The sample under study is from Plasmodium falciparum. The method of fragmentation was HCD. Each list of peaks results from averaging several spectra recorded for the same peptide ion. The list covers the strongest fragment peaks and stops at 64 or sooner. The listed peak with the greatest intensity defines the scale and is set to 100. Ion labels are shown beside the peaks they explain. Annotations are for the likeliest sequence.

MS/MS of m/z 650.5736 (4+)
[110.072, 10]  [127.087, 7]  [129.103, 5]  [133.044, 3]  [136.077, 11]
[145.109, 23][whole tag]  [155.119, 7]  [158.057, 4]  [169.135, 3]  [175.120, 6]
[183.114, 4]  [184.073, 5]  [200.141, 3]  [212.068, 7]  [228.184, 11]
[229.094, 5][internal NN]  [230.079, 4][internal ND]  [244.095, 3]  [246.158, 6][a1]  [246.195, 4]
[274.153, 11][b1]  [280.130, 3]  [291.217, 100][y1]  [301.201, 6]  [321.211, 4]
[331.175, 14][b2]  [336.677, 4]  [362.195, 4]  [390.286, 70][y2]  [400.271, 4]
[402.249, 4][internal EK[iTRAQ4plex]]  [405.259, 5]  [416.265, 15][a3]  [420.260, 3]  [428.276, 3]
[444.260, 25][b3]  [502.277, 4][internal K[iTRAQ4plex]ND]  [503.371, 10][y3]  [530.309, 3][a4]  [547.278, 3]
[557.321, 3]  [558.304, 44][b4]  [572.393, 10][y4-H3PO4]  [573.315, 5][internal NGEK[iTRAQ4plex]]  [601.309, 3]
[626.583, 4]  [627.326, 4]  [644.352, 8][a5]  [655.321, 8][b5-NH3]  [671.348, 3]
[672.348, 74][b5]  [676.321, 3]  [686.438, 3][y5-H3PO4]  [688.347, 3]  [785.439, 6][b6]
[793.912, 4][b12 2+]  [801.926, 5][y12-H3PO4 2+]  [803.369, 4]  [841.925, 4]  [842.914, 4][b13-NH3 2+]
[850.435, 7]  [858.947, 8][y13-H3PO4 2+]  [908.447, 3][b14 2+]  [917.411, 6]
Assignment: [iTRAQ4plex]-EGLNNINGEK[iTRAQ4plex]NDDNNS[Phospho]IVK[iTRAQ4plex]
ID confidence: 99%
Other contenders: none found
Mods: an iTRAQ 4-plex tag on the N-terminus, an iTRAQ 4-plex tag on K10, phosphorylation on S16 and an iTRAQ 4-plex tag on K19
Formula: C96[13C]9H176N30[15N]3O41P
Monoisotopic mass: 2598.2652 Da
Intensity explained: 73%
Protein match: P-type sodium-transporting ATPase4 (ATP4, A0A143ZZK9)
Location: 88-106
Taxon: Plasmodium falciparum